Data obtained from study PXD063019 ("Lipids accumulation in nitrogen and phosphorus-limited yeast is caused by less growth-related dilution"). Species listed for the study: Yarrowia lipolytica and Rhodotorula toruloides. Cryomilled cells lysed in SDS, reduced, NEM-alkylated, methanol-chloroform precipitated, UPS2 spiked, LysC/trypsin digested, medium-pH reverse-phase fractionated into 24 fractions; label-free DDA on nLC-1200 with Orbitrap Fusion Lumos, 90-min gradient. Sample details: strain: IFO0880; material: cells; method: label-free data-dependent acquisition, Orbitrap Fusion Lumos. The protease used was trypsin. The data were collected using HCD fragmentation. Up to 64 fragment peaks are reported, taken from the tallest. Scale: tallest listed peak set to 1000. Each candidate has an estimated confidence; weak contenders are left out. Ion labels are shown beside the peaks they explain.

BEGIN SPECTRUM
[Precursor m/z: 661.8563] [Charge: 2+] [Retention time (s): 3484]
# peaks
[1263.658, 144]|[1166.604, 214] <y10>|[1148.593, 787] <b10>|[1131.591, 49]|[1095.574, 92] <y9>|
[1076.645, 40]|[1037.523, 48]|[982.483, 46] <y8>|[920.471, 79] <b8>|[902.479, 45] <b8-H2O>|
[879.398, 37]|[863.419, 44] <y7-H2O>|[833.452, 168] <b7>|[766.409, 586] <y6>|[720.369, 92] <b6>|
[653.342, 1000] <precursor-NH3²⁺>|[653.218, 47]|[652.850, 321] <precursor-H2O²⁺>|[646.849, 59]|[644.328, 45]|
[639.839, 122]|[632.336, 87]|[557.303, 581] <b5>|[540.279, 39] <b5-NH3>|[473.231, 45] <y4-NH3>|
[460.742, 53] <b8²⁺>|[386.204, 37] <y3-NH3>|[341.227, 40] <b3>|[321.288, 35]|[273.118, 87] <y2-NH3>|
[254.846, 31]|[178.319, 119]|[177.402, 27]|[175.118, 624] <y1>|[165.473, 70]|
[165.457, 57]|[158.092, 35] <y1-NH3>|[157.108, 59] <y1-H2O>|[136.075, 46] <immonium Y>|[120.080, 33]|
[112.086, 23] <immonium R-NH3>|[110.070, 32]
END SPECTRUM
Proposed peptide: RALTDYISLDR
Conf.: 99%
Mods: none; Calculated monoisotopic mass: 1321.6990 Da; Error: -0.7 ppm; Bond coverage: 8 of 10; Residues whose order the peaks leave open: T4-D5, L9-D10